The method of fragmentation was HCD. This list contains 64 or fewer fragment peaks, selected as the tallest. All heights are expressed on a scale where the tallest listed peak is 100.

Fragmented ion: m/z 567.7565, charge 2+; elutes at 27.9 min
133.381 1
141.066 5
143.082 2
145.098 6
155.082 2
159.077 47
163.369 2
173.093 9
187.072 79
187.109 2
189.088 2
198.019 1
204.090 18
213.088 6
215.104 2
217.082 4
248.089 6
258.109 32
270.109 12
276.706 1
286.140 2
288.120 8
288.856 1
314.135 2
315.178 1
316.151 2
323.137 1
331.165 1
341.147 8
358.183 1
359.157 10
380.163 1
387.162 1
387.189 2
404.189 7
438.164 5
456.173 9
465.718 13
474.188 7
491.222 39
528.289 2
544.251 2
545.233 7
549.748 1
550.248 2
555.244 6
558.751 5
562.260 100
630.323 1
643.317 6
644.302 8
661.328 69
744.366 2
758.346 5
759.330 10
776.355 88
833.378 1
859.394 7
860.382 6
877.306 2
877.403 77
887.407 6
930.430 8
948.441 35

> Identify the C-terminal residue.
That is aspartate (D).

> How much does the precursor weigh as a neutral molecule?
Result 1133.498 Da; calc: (m/z − 1.00728) × 2.

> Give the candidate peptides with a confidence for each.
DAATDVASRND (99%)

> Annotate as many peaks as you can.
143.082: int. AA | 145.098: int. AT-CO | 155.082: int. AT-H2O | 159.077: a2 | 173.093: int. AT | 187.072: b2 | 187.109: int. DV-CO | 189.088: int. TD-CO | 215.104: int. DV | 217.082: int. TD | 248.089: y2 | 258.109: b3 | 270.109: int. ATD-H2O | 286.140: int. DVA | 288.120: int. ATD | 315.178: int. ASR | 316.151: int. TDV | 331.165: y6++ | 341.147: b4-H2O | 358.183: int. SRN | 359.157: b4 | 387.162: y3-NH3 | 387.189: int. ATDV | 404.189: y3 | 456.173: b5-H2O | 465.718: y9-H2O++ | 474.188: b5 | 491.222: y4 | 544.251: y5-H2O | 545.233: y5-NH3 | 555.244: b6-H2O | 558.751: p-H2O++ | 562.260: y5 | 643.317: y6-H2O | 644.302: y6-NH3 | 661.328: y6 | 758.346: y7-H2O | 759.330: y7-NH3 | 776.355: y7 | 859.394: y8-H2O | 860.382: y8-NH3 | 877.403: y8 | 930.430: y9-H2O | 948.441: y9

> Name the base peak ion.
What appears at m/z 562.260 is y5, namely the last 5 residues (ASRND), charge 1+.